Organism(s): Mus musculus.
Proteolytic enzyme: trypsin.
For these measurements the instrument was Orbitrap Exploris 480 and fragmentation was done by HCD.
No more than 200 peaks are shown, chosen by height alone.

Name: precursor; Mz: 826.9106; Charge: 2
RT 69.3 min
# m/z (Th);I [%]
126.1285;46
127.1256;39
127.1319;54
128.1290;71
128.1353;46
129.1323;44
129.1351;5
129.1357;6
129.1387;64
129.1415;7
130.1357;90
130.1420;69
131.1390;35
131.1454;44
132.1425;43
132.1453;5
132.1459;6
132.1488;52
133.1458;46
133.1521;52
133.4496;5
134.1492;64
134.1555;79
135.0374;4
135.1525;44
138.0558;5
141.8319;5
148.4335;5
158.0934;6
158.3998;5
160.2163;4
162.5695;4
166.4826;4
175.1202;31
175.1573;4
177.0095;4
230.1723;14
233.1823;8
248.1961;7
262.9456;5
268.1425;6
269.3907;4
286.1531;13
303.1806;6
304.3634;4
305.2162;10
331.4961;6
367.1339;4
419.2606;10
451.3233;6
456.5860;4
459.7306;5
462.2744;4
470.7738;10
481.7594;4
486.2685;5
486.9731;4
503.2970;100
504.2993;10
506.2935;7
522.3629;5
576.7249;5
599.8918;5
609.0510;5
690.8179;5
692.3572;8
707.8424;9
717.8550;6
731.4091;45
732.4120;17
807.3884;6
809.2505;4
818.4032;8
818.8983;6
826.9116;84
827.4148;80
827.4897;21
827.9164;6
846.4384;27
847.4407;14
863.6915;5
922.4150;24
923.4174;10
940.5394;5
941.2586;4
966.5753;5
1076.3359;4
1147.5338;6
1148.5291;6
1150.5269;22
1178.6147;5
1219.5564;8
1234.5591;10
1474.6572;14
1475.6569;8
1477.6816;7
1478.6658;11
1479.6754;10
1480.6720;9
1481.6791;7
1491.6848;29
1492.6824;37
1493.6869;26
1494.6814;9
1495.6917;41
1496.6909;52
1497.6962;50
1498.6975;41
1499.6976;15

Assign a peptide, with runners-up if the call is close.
{"(tmtpro)-NSGEDDLDSLQR": "high"}

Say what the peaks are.
y1+ = 175.1202, y2+ = 303.1806, y4+ = 503.2970, y6+ = 731.4091, y7+ = 846.4384, y10+ = 1147.5338, y11+ = 1234.5591, b1+ = 419.2606, b2+ = 506.2935, b4+ = 692.3572, b5+ = 807.3884, b6+ = 922.4150, b8+ = 1150.5269, y1-NH3+ = 158.0934, y2-NH3+ = 286.1531, y4-NH3+ = 486.2685, b9-H2O+ = 1219.5564, prec-NH3++ = 818.4032, prec++ = 826.9116, cleaved tag = 305.2162, tag reporter = 126.1285, tag reporter = 127.1256, tag reporter = 127.1319, tag reporter = 128.1290, tag reporter = 128.1353, tag reporter = 129.1323, tag reporter = 129.1351, tag reporter = 129.1357, tag reporter = 129.1387, tag reporter = 129.1415, tag reporter = 130.1357, tag reporter = 130.1420, tag reporter = 131.1390, tag reporter = 131.1454, tag reporter = 132.1425, tag reporter = 132.1453, tag reporter = 132.1459, tag reporter = 132.1488, tag reporter = 133.1458, tag reporter = 133.1521, tag reporter = 134.1492, tag reporter = 134.1555, tag reporter = 135.1525, y4+ isotope = 504.2993, y6+ isotope = 732.4120, prec-NH3++ isotope = 818.8983, prec++ isotope = 827.4148, prec++ 2nd isotope = 827.9164, y7+ isotope = 847.4407, b6+ isotope = 923.4174, y10+ isotope = 1148.5291

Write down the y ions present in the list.
y1, y2, y4, y6, y7, y10 and y11.

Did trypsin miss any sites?
The peptide contains none.

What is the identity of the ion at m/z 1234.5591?
The peak at m/z 1234.5591 is assigned to y11+, which represents the last 11 residues (SGEDDLDSLQR), charge 1+.

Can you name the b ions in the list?
b1, b2, b4, b5, b6 and b8.